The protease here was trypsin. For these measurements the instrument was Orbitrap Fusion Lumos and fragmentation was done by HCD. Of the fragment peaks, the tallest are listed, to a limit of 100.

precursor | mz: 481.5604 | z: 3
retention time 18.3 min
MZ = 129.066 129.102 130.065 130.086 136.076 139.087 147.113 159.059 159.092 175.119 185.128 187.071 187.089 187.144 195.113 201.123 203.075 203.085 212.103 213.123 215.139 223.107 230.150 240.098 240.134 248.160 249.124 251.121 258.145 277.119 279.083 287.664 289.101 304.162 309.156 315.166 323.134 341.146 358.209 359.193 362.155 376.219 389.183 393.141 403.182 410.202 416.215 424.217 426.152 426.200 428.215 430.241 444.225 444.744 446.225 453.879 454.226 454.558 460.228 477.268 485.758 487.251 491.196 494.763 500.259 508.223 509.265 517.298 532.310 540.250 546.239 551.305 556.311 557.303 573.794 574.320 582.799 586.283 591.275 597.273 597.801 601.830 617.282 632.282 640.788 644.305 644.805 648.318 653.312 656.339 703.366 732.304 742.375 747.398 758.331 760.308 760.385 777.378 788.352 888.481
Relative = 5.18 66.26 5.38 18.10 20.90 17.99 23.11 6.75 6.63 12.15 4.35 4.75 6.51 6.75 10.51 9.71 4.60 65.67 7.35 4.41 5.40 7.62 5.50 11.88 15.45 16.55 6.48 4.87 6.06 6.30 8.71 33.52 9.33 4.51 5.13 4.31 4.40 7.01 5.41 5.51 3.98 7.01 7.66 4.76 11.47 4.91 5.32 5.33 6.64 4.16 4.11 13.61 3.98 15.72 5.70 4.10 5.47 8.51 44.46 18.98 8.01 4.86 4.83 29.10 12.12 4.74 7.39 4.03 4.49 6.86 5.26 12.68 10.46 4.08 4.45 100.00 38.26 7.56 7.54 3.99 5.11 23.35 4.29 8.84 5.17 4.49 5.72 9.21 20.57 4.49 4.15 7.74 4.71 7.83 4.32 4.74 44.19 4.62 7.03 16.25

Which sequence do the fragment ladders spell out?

A precursor at m/z 481.5604 with charge 3+ means a neutral mass of 1441.659 Da.

y series, C-terminal end first, starting from the mass of water plus a proton (19.018):
y1 147.113: +128.095 = K
y2 248.160: +101.047 = T
y3 376.219: +128.059 = Q
y4 477.268: +101.049 = T
y5 574.320: +97.052 = P
y6 703.366: +129.046 = E
y7 760.385: +57.019 = G
y8 888.481: +128.096 = K
What is left from the last y ion to MH+: 554.19 = a stretch that the mass alone does not identify

b series (read from the N-terminus; start 1.007, a proton):
b2 279.083: +278.076 = possibly D + Y, or M + M(+15.99) (order not shown)
b3 426.152: +147.069 = F

Across the two ladders, b 426.152 to the complement of y 888.481: 129.04 = E

So far the sequence reads <278.076>FEKGEPTQTK, with masses in place of the unread parts.

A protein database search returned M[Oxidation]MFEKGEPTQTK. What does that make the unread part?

278.076 Da is M[Oxidation]M, whose residues add up to 278.076.
Whole peptide: calculated 1441.658 Da, measured 1441.659.

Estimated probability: 90%
Competing matches: MM[Oxidation]FEKGEPTQTK, probability 10%
Fragment matches for the first candidate: y1-H2O = 129.102, y1-NH3 = 130.086, y1 = 147.113, y2-H2O = 230.150, y2 = 248.160, b2 = 279.083, y5^2 = 287.664, int EKG = 315.166, y3-H2O = 358.209, y3-NH3 = 359.193, b3-CH4SO = 362.155, y3 = 376.219, b3 = 426.152, int PTQT = 428.215, y8^2 = 444.744, prec-CH4SO^3 = 460.228, y4 = 477.268, b4-CH4SO = 491.196, y9-H2O^2 = 500.259, y9^2 = 509.265, y5-H2O = 556.311, y10-H2O^2 = 573.794, y5 = 574.320, y10^2 = 582.799, y11^2 = 648.318, y6 = 703.366, y7-H2O = 742.375, y7 = 760.385, y8 = 888.481